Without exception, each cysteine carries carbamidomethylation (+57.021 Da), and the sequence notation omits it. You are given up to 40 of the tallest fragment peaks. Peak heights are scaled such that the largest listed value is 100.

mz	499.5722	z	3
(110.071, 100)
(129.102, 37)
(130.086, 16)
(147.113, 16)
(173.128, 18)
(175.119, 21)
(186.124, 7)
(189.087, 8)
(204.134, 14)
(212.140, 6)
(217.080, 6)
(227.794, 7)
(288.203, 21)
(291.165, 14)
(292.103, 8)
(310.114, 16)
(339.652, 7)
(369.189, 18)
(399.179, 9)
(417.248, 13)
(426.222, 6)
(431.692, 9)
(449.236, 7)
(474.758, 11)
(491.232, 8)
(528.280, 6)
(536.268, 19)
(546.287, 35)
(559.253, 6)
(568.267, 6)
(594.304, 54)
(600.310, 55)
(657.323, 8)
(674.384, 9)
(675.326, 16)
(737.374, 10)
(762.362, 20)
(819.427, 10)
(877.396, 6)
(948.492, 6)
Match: DGHPRDPSVSSASGK
Estimated confidence: very strong
Modified residues: none
Elemental formula: C60H97N21O24
Calculated monoisotopic mass: 1495.7015 Da
Mass error: -4.5 ppm
Matched intensity: 54%
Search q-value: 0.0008
Source protein: CRK SH3-binding GNRP (Rapgef1, Q3UHC1)
Species: Mus musculus
Observed mass: 1495.695 Da
Order taken from the database: D1-H3, P4-D6, P7-S8
Peak identities:
* 110.071 = Imm-H
* 129.102 = y1-H2O
* 130.086 = y1-NH3
* 147.113 = y1
* 186.124 = y2-H2O
* 204.134 = y2
* 291.165 = y3
* 292.103 = b3-H2O
* 310.114 = b3
* 339.652 = b6++
* 369.189 = int(PRD)
* 431.692 = b8++
* 449.236 = y5
* 536.268 = y6
* 559.253 = b11-H2O++
* 568.267 = b11++
* 594.304 = y12++
* 819.427 = y9
Probably co-isolated: KM[Oxidation]KDTDSEEEIR (3+, m/z 499.57): y1 175.119, y2 288.203, y3 417.248, y4 546.287, y5 675.326, y6 762.362

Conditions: This sample is of Mus musculus origin. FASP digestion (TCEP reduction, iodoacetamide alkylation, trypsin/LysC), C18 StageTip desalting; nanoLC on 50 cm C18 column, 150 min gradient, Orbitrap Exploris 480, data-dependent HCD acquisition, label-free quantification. Proteolytic enzyme: trypsin. The spectra come from Orbitrap Exploris 480, and fragmentation was by HCD.